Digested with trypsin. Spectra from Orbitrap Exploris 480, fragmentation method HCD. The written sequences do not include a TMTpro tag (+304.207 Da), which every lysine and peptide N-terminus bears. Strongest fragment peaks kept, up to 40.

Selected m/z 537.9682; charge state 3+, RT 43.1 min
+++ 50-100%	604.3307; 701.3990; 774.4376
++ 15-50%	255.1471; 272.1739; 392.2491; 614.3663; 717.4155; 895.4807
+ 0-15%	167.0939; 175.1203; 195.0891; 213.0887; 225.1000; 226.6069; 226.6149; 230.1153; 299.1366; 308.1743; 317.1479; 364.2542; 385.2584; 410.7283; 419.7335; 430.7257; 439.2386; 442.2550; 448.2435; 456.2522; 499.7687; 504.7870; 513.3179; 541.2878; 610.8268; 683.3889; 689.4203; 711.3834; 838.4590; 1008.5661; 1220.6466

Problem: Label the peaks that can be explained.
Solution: 175.1203 = y1 +R, 272.1739 = y2 +P, 385.2584 = y3 +I, 513.3179 = y4 +Q, 614.3663 = y5 +T, 701.3990 = y6 +S, 838.4590 = y7 +H, 419.7335 = y7 2+, 895.4807 = y8 +G, 448.2435 = y8 2+, 1008.5661 = y9 +L, 504.7870 = y9 2+, 1220.6466 = y11 +PD, 610.8268 = y11 2+, 392.2491 = b1 +S, 604.3307 = b3 +PD, 717.4155 = b4 +L, 774.4376 = b5 +G, 456.2522 = b6 2+ +H, 499.7687 = b7 2+ +S, 255.1471 = y2-NH3, 683.3889 = y6-H2O, 410.7283 = y7-H2O 2+, 439.2386 = y8-H2O 2+, 541.2878 = b8-H2O 2+, 364.2542 = a1, 689.4203 = a4, 167.0939 = int(GH-CO), 195.0891 = int(GH), 213.0887 = int(PD), 225.1000 = int(HS), 230.1153 = int(TQ), 299.1366 = int(STQ-H2O), 308.1743 = int(LGH), 317.1479 = int(STQ)

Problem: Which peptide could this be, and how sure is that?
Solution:
* SPDLGHSTQIPR - 99%

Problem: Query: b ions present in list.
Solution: b1, b3, b4, b5, b6 and b7.

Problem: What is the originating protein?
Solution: Phosphofurin acidic cluster sorting protein 1 (Pacs1, Q8K212), residues 532 to 543.

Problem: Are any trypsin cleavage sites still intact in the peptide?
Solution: None were missed.